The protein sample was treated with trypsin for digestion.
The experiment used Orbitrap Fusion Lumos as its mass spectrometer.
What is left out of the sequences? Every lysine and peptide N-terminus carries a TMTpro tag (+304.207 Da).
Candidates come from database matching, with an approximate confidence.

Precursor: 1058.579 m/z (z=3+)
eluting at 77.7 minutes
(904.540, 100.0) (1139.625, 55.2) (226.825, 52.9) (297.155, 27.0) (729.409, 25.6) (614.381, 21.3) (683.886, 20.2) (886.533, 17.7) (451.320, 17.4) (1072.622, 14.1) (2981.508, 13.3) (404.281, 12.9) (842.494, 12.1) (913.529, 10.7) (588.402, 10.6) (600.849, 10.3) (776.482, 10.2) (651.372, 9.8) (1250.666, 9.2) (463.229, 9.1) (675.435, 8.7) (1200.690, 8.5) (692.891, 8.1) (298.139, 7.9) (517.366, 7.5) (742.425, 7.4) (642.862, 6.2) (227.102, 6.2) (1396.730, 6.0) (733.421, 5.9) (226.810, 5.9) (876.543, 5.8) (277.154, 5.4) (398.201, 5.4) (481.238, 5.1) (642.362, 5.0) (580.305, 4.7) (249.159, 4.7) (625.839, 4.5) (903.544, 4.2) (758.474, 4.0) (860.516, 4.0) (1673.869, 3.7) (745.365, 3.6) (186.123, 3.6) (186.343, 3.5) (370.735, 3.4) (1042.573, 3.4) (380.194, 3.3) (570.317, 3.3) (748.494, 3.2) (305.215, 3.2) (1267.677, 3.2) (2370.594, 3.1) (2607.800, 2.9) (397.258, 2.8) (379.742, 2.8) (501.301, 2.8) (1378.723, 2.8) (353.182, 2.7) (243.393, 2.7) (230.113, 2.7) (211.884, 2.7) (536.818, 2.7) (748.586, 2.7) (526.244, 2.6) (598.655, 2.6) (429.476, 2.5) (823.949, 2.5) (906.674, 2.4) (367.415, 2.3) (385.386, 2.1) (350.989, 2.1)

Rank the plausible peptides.
VIASTQPAQTTVYLEQPEAIDYK
Confidence: confident

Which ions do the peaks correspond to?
{"int. PE": 227.102, "int. TQ": 230.113, "int. YL-CO": 249.159, "int. YL": 277.154, "int. QPA": 297.155, "int. PEA": 298.139, "whole tag": 305.215, "int. TQPA": 398.201, "b1": 404.281, "y1": 451.320, "b2": 517.366, "y7^2": 570.317, "b3": 588.402, "y2": 614.381, "b4": 675.435, "y3": 729.409, "b5-H2O": 758.474, "b5": 776.482, "y4": 842.494, "a6": 876.543, "b6-H2O": 886.533, "b6": 904.540, "y5": 913.529, "y6": 1042.573, "b8": 1072.622, "y7": 1139.625, "b9": 1200.690, "y8-NH3": 1250.666, "y8": 1267.677, "y9-H2O": 1378.723, "y9": 1396.730}

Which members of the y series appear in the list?
y1, y2, y3, y4, y5, y6, y7, y8 and y9.

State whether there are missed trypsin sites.
Zero.

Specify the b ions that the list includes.
b1, b2, b3, b4, b5, b6, b8 and b9.